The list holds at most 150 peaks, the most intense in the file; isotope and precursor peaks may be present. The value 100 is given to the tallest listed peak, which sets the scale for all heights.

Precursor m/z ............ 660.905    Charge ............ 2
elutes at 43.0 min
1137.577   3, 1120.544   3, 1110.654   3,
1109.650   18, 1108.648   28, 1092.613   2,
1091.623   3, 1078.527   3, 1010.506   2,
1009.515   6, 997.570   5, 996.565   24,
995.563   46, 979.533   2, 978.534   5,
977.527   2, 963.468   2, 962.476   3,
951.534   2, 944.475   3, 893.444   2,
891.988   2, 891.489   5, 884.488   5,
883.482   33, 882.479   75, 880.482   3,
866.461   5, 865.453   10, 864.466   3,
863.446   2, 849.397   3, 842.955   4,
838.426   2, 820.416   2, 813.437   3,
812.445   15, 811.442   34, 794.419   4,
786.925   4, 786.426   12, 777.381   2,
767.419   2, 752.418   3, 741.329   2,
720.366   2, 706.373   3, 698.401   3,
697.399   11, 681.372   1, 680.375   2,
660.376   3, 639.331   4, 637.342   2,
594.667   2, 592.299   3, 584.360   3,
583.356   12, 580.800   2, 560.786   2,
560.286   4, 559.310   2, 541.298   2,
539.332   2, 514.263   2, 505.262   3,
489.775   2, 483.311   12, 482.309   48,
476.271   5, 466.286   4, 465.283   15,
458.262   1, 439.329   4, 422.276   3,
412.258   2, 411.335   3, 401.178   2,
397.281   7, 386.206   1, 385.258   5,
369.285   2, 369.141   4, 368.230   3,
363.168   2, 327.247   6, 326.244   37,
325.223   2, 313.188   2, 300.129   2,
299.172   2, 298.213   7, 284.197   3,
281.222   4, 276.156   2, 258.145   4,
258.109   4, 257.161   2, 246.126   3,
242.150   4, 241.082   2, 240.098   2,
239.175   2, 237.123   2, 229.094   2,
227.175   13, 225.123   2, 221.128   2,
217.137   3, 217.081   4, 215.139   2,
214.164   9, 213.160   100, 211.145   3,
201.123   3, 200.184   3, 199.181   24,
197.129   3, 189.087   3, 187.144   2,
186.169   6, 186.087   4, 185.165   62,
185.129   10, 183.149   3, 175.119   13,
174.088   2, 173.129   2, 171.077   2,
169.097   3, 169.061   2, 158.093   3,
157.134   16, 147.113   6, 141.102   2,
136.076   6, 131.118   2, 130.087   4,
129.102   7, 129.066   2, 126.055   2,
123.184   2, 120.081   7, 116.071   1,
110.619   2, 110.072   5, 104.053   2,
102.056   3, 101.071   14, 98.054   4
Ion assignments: 175.119 = y1 +R, 385.258 = y3 +PL, 482.309 = y4 +P, 583.356 = y5 +T, 697.399 = y6 +N, 811.442 = y7 +N, 882.479 = y8 +A, 995.563 = y9 +I, 1108.648 = y10 +I, 213.160 = b2 +LV, 326.244 = b3 +I, 439.329 = b4 +I, 158.093 = y1-NH3, 368.230 = y3-NH3, 465.283 = y4-NH3, 680.375 = y6-NH3, 794.419 = y7-NH3, 864.466 = y8-H2O, 865.453 = y8-NH3, 978.534 = y9-NH3, 489.775 = y9-NH3++, 1091.623 = y10-NH3, 185.165 = a2, 411.335 = a4, 157.134 = int IA-CO, 183.149 = int PL-CO, 185.129 = int IA, 186.087 = int AN, 199.181 = int II-CO, 211.145 = int PL, 227.175 = int II, 229.094 = int NN, 298.213 = int IIA, 299.172 = int IAN, 300.129 = int ANN, 397.281 = int VIIA, 401.178 = int ANNT, 412.258 = int IIAN, 186.169 = a2 iso1, 200.184 = int II-CO iso1, 214.164 = b2 iso1, 327.247 = b3 iso1, 466.286 = y4-NH3 iso1, 483.311 = y4 iso1, 584.360 = y5 iso1, 681.372 = y6-NH3 iso1, 698.401 = y6 iso1, 812.445 = y7 iso1, 866.461 = y8-NH3 iso1, 883.482 = y8 iso1, 884.488 = y8 iso2, 979.533 = y9-NH3 iso1, 996.565 = y9 iso1, 997.570 = y9 iso2, 1109.650 = y10 iso1, 1110.654 = y10 iso2
Proposed peptide: LVIIANNTPPLR
Match confidence: 0.99
Mods: none; Formula: C60H105N17O16; Bonds covered: 9 of 11; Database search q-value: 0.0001; Order taken from the database: L1-V2, P10-L11

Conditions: The proteins had been digested by trypsin. Acquired with HCD fragmentation.